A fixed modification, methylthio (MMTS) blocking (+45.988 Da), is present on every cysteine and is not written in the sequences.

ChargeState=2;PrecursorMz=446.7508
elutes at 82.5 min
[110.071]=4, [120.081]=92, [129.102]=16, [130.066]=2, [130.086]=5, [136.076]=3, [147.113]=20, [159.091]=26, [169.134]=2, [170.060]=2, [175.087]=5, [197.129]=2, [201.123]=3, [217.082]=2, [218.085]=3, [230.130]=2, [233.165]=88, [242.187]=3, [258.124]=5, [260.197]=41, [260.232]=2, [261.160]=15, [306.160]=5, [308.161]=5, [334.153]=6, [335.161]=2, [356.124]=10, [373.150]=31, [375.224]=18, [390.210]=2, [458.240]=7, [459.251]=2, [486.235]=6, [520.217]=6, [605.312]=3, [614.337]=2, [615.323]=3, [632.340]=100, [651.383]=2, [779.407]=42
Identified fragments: y1 at 147.113 | y2 at 260.197 | y3 at 375.224 | y5 at 632.340 | y6 at 779.407 | y6++ at 390.210 | b2 at 261.160 | y1-H2O at 129.102 | y1-NH3 at 130.086 | y2-H2O at 242.187 | y5-NH3++ at 308.161 | a2 at 233.165 | internal-WA-CO at 230.130 | internal-WA at 258.124 | internal-FW-CO at 306.160 | internal-FW at 334.153 | internal-WAD at 373.150 | internal-WADL at 486.235 | internal-FWAD at 520.217 | imm(F) at 120.081 | imm(W) at 159.091
Peptide call: LFWADLK, probability 90%
Formula: C45H65N9O10 | Matched intensity: 90% | Backbone bonds with an ion: 5 of 6 | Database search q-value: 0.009 | Protein: Transferrin receptor protein 1 (Tfrc, Q99376) | Protein positions: 124-130 | Order not fixed by the main ion series: W3-A4

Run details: The sample under study is from Rattus norvegicus. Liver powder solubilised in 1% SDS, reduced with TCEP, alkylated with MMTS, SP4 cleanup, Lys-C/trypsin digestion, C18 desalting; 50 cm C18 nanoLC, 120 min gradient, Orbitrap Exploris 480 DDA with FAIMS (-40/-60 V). Digestion: trypsin. The mass spectrometer used was Orbitrap Exploris 480, with HCD as the fragmentation method.